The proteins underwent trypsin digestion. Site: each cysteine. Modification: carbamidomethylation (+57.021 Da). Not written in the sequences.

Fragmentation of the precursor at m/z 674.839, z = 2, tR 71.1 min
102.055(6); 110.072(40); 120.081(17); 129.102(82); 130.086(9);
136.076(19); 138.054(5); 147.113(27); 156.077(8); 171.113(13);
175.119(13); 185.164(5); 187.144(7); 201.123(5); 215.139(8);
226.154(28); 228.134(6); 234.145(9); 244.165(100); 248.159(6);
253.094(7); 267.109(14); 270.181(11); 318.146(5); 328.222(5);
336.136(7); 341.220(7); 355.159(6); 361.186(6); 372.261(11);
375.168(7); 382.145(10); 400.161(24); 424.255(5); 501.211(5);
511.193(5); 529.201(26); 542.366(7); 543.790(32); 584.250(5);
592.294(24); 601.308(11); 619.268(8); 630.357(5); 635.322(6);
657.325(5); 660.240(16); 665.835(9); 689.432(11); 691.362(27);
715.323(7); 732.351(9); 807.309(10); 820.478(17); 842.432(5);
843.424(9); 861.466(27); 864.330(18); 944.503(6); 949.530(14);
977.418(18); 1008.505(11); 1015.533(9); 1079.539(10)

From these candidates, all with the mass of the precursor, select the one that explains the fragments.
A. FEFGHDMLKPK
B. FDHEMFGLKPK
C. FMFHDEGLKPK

Choice B, FDHEMFGLKPK. Tally of matched b and y ions: 6 for A, 14 for B and 8 for C.

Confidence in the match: almost certain, 99%
Assignments: 102.055 (imm(E)) | 110.072 (imm(H)) | 120.081 (imm(F)) | 129.102 (y1-H2O) | 130.086 (y1-NH3) | 147.113 (y1) | 171.113 (int. GL) | 226.154 (y2-H2O) | 244.165 (y2) | 253.094 (int. DH) | 267.109 (int. HE) | 336.136 (int. MFG) | 372.261 (y3) | 382.145 (b3-H2O) | 400.161 (b3) | 501.211 (a4) | 511.193 (b4-H2O) | 529.201 (b4) | 542.366 (y5) | 543.790 (y9^2) | 592.294 (y10-H2O^2) | 601.308 (y10^2) | 660.240 (b5) | 665.835 (precursor-H2O^2) | 689.432 (y6) | 807.309 (b6) | 820.478 (y7) | 864.330 (b7) | 977.418 (b8)